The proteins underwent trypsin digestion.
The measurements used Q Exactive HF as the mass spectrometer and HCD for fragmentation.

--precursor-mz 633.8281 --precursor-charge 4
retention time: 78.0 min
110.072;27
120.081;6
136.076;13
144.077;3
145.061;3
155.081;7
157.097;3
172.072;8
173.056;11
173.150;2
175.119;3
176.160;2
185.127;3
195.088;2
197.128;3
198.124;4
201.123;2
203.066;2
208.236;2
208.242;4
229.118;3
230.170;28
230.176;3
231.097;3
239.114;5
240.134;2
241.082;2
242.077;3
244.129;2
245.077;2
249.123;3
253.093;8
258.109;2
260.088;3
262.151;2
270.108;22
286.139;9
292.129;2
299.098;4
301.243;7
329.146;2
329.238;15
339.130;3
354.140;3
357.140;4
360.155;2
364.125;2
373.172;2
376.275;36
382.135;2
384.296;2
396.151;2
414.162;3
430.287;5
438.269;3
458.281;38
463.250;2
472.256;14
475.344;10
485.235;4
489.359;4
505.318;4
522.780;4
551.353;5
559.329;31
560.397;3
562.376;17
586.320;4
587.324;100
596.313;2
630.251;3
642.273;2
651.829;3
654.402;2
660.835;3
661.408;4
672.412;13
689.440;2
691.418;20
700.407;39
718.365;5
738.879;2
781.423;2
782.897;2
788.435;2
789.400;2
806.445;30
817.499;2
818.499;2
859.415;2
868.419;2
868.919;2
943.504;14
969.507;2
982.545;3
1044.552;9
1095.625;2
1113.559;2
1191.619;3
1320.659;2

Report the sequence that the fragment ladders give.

The 4+ precursor at m/z 633.8281 corresponds to a neutral mass of 2531.283 Da.

y-ion ladder, read starting at the C-terminus, from H2O plus a proton (19.018):
y1 376.275: +357.257 = K(+229.16)
y2 475.344: +99.069 = V
y3 562.376: +87.032 = S
y4 691.418: +129.042 = E
y5 806.445: +115.027 = D
y6 943.504: +137.059 = H
y7 1044.552: +101.048 = T
y8 1191.619: +147.067 = F
y9 1320.659: +129.040 = E
From: last y ion; to: whole peptide (MH+); difference: 1211.63 = a gap (residues unknown)

The b ions, taken from the N-terminus, build up from a proton (1.007):
b1 329.238: +328.231 = V with the terminal +229.16
b2 458.281: +129.043 = E
b3 587.324: +129.043 = E
b4 700.407: +113.083 = L/I
b? 969.507: +269.100 = a gap (residues unknown)
b? 1113.559: +144.052 = a mass that would fit G + S

The complement of y 1320.659 lies 99.08 from b 1113.559: V

From these steps alone: [TMT6plex]-VEEL[269.100 Da][144.052 Da]VEFTHDESVK[TMT6plex]. Leu and Ile weigh the same, so both are written L.

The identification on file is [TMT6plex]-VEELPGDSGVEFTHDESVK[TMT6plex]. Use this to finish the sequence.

PGD weighs 269.101, for the gap of 269.100.
SG weighs 144.053, for the gap of 144.052.
Calculated mass 2531.280 Da; observed 2531.283 Da.

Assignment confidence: very high, 99%
Fragment ions: b3 = 587.324; b4 = 700.407; b2 = 458.281; y1 = 376.275; a3 = 559.329; y5 = 806.445; tag ion = 230.170; imm H = 110.072; int(PGD) = 270.108; y4 = 691.418; y3 = 562.376; b1 = 329.238; y6 = 943.504; y6^2 = 472.256; a4 = 672.412; int(GD) = 173.056; y2 = 475.344; y7 = 1044.552; int(GVE) = 286.139; int(HD) = 253.093; a1 = 301.243; int(PG) = 155.081; imm F = 120.081; a2 = 430.287; int(TH) = 239.114; y7^2 = 522.780; int(PGDS) = 357.140; int(GV) = 157.097; int(THD) = 354.140; int(GDS) = 260.088; int(GDS-H2O) = 242.077; int(VE) = 229.118; y9^2 = 660.835; int(SG) = 145.061; y8 = 1191.619; y9-H2O^2 = 651.829; int(FT) = 249.123; int(PGDSG) = 414.162; int(VE-CO) = 201.123; int(SGV) = 244.129; int(SGVE) = 373.172; y14^2 M+1 = 868.919; int(HDE-H2O) = 364.125; y8^2 = 596.313; b7 = 969.507; int(DE) = 245.077; y9 = 1320.659; y6-H2O^2 = 463.250; b9 = 1113.559; int(HDE) = 382.135; y14^2 = 868.419; int(DS) = 203.066; y5-H2O = 788.435; y14-H2O^2 = 859.415; y11^2 = 738.879